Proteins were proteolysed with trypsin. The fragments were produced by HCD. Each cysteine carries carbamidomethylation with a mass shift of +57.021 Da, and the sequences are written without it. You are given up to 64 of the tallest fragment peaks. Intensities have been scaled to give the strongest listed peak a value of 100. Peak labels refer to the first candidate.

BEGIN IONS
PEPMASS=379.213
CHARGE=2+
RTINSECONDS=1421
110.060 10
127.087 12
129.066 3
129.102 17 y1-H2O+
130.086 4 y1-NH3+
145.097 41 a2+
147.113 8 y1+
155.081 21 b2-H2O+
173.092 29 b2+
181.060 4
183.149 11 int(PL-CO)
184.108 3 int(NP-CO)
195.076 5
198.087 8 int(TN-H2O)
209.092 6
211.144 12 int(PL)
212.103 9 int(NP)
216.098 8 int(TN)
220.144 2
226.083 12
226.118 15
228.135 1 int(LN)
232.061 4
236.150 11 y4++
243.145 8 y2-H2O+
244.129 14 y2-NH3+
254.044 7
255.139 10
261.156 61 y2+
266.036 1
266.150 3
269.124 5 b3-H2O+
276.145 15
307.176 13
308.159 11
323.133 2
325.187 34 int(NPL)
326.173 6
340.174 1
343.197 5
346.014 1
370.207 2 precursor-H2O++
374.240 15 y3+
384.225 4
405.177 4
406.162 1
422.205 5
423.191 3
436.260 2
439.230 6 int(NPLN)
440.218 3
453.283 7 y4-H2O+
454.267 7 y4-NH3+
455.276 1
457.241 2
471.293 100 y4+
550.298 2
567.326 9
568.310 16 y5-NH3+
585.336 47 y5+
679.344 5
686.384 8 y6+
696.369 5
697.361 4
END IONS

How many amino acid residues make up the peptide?
The peptide has 7 residues.

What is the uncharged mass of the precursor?
Taking the proton mass 1.00728 off the m/z and then multiplying by 2 gives 756.411 Da.

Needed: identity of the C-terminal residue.
Residue: lysine (K).

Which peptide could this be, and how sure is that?
ATNPLNK (prob. 0.99)